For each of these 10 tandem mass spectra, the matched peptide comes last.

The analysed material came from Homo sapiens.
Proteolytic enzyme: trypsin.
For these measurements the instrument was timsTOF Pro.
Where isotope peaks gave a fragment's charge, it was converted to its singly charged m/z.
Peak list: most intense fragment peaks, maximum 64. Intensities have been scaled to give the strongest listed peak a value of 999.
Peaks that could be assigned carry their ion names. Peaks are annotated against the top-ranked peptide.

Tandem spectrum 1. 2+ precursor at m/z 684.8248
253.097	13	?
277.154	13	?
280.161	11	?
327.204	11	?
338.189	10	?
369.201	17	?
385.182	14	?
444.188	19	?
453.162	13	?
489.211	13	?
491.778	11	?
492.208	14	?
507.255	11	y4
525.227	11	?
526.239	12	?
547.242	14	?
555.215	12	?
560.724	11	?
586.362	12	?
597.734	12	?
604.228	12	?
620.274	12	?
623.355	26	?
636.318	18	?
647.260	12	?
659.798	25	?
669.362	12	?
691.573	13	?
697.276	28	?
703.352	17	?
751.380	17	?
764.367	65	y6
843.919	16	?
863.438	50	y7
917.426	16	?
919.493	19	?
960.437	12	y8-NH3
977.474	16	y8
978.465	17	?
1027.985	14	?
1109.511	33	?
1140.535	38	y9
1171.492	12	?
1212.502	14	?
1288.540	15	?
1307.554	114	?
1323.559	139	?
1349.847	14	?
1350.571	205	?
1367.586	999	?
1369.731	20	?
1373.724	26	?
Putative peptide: IDYNVEQSC[Carbamidomethyl]IK [high]

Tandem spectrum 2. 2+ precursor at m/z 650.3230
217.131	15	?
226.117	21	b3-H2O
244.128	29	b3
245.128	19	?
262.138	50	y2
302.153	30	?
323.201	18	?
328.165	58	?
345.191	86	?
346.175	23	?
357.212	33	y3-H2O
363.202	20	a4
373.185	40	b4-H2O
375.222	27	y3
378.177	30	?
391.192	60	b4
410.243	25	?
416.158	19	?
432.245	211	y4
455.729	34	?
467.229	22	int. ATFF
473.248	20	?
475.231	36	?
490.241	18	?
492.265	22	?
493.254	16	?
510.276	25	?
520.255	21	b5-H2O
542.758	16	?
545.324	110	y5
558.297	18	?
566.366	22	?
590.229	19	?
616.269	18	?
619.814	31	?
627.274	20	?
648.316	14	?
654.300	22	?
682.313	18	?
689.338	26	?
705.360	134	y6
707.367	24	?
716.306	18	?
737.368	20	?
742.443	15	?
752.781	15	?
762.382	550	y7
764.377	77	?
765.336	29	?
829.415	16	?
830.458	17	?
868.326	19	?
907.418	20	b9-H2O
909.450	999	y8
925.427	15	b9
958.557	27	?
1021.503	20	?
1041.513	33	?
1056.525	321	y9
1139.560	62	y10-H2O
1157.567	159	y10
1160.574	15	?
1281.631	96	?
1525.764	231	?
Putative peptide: AATFFGC[Carbamidomethyl]IGIDK [very high]

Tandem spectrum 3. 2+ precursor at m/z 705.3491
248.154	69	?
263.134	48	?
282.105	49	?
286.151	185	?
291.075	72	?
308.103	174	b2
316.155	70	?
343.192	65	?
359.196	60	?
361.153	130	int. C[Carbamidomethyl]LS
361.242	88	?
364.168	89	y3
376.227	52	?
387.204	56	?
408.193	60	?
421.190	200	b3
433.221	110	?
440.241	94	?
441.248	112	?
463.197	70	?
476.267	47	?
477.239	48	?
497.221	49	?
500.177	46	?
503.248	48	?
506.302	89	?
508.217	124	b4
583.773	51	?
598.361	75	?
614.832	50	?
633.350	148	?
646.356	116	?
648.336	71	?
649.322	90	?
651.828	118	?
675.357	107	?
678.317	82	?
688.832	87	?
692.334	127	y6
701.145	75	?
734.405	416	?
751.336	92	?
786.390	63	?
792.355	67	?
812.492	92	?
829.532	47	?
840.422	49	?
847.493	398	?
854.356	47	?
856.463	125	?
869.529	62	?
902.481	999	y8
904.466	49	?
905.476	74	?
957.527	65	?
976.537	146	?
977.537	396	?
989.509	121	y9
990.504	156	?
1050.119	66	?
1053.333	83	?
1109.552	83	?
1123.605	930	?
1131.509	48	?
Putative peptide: FC[Carbamidomethyl]LSPLTNLC[Carbamidomethyl]GK [high]

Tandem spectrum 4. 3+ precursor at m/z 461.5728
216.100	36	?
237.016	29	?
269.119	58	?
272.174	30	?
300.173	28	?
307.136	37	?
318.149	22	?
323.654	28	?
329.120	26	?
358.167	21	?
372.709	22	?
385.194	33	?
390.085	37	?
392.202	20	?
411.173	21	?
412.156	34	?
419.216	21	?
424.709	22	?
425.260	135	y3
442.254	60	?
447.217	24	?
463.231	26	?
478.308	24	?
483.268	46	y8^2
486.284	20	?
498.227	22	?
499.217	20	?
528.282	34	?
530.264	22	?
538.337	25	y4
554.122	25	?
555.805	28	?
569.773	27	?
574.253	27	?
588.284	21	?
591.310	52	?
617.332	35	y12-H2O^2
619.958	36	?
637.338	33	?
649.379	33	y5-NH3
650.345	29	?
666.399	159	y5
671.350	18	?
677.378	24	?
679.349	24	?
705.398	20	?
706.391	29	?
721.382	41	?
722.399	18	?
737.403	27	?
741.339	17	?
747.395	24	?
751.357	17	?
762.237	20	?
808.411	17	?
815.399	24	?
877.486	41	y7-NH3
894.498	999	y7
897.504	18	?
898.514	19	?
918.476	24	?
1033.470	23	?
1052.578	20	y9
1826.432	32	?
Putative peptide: MAAGSAPMQLHLR [very high]

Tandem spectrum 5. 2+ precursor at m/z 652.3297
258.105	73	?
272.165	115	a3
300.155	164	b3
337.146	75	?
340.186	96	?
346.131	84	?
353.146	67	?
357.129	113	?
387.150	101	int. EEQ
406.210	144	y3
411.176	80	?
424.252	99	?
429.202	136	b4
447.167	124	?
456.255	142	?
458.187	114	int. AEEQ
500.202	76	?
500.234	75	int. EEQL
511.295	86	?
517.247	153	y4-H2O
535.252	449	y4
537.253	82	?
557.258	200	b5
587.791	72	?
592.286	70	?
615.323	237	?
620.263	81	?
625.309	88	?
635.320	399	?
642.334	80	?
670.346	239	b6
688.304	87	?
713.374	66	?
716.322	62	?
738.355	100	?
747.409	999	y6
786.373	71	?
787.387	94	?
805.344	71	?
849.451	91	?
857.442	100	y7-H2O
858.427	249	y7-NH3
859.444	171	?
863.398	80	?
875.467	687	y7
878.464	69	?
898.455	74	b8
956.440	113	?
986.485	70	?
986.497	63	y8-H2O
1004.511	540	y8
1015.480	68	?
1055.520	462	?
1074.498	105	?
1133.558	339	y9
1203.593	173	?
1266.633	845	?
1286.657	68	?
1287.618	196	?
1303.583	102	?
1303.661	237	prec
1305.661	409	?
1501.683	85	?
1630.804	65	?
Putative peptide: VAEEQLVEC[Carbamidomethyl]VK [very high]

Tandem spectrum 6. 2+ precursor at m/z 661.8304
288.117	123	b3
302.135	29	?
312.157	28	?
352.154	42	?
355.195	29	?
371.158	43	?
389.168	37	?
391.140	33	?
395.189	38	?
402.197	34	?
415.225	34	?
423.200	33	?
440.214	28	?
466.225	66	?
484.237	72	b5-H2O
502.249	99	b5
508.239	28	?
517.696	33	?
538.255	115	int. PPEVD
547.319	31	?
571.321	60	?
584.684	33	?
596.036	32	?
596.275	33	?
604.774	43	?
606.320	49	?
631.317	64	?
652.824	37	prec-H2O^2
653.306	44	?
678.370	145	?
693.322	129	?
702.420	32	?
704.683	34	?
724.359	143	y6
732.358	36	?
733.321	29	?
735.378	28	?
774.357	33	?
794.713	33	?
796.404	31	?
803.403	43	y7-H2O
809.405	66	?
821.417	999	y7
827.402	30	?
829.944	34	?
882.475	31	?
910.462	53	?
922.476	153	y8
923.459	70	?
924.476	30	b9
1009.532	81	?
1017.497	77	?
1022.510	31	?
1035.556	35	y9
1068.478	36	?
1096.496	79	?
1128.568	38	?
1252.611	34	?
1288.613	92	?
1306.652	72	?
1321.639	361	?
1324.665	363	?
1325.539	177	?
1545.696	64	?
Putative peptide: ADTLTPPEVDHK [high]

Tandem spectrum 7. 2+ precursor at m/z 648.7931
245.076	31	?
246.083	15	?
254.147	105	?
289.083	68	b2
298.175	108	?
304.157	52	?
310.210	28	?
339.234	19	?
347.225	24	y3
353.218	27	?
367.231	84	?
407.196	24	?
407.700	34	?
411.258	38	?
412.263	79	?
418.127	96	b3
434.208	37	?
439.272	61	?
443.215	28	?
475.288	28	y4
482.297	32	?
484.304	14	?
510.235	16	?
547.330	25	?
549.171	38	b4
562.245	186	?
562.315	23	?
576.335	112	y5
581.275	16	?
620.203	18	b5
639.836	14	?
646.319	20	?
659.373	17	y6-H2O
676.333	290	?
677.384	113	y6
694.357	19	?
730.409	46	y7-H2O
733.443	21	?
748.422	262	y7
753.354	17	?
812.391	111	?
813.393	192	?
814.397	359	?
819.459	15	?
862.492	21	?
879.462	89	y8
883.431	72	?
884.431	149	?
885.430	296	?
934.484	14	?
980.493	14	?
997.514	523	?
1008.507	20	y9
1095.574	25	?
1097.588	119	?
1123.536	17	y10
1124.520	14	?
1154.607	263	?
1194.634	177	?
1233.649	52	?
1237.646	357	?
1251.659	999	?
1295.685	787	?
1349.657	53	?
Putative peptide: [Acetyl]-MDEMATTQISK [high]

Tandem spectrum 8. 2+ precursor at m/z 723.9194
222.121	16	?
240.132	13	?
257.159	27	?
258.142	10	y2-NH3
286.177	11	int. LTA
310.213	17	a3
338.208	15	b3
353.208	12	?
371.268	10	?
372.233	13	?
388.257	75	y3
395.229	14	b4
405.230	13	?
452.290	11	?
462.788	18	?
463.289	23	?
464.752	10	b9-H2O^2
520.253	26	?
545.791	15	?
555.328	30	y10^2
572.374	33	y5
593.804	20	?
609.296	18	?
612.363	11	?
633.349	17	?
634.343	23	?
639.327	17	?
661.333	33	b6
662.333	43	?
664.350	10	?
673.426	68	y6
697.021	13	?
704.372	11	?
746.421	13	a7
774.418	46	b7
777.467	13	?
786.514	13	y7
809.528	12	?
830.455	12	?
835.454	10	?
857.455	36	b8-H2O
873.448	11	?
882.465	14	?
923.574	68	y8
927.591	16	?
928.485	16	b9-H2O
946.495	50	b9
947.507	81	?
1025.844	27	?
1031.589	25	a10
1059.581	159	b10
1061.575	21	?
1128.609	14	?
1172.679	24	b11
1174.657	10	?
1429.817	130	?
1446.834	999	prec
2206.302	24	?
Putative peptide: [Gln->pyro-Glu]-QLLGEHLTAILQK [very high]

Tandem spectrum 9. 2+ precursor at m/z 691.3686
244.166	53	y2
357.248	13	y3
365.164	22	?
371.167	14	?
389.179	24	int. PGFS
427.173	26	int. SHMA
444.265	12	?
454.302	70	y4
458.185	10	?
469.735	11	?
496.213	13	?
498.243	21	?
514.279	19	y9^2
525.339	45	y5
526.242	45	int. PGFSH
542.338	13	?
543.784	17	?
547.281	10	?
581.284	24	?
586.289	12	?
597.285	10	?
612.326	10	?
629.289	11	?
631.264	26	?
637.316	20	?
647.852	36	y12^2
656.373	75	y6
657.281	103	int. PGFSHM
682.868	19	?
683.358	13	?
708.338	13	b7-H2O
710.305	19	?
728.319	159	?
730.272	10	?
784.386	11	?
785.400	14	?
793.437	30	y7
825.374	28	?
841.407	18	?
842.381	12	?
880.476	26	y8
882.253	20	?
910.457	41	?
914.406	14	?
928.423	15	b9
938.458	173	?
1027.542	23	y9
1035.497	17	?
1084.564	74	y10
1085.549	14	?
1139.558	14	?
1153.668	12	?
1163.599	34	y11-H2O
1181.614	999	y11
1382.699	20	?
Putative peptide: SLPGFSHMAPLPK [very high]

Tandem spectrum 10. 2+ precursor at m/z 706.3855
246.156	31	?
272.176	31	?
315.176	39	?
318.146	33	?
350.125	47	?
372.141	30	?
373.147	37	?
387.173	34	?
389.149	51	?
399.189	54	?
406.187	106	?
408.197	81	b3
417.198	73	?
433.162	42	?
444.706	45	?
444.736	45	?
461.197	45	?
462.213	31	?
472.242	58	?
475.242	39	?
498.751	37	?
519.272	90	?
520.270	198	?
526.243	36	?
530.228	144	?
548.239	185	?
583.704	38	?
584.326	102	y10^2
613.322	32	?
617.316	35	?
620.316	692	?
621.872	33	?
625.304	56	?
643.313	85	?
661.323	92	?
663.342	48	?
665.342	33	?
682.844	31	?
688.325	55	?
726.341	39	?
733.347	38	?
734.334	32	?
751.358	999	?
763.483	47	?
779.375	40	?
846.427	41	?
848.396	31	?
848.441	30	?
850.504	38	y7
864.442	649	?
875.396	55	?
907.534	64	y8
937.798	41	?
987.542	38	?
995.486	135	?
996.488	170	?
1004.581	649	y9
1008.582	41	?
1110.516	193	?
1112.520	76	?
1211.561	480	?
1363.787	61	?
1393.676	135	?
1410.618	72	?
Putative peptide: MLYPGSVYLLQK [high]